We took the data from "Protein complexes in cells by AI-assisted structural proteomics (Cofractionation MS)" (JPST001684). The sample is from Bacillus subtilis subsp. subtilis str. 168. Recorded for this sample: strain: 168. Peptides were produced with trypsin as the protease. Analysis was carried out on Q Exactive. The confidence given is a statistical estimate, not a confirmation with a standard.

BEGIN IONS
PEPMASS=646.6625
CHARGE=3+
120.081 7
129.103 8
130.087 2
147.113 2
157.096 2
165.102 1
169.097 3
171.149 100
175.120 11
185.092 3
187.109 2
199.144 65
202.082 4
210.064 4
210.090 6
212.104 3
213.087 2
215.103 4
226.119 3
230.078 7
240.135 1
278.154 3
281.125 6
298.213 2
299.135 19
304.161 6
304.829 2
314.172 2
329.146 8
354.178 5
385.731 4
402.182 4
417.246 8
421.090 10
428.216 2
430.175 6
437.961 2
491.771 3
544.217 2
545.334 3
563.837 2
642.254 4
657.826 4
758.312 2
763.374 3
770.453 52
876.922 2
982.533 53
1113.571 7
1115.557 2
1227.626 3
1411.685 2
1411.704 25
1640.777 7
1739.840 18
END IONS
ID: VVVDNPSNMPDPQKIER (confident)
PTMs: none; Elemental formula: C82H136N24O28S; Precursor error: -1.0 ppm; Explained intensity: 86%; Cleavages seen: 13 of 16; Precursor neutral mass: 1936.966 Da; Order taken from the database: P10-D11, P12-Q13
Matched peaks: PS-CO internal = 157.096, a2 = 171.149, y1 = 175.120, PS internal = 185.092, VD-CO internal = 187.109, b2 = 199.144, SN internal = 202.082, NP internal = 212.104, PD internal = 213.087, VD internal = 215.103, PQ internal = 226.119, DN internal = 230.078, NPS-H2O internal = 281.125, b3 = 298.213, NPS internal = 299.135, y2 = 304.161, VVD internal = 314.172, VDN internal = 329.146, y6 2+ = 385.731, y3 = 417.246, VVDN internal = 428.216, PSNM internal = 430.175, y8 2+ = 491.771, y4 = 545.334, PSNMPD internal = 642.254, y11 2+ = 657.826, y13 2+ = 763.374, y6 = 770.453, y8 = 982.533, y9 = 1113.571, y10 = 1227.626, y12 = 1411.704, y14 = 1640.777, y15 = 1739.840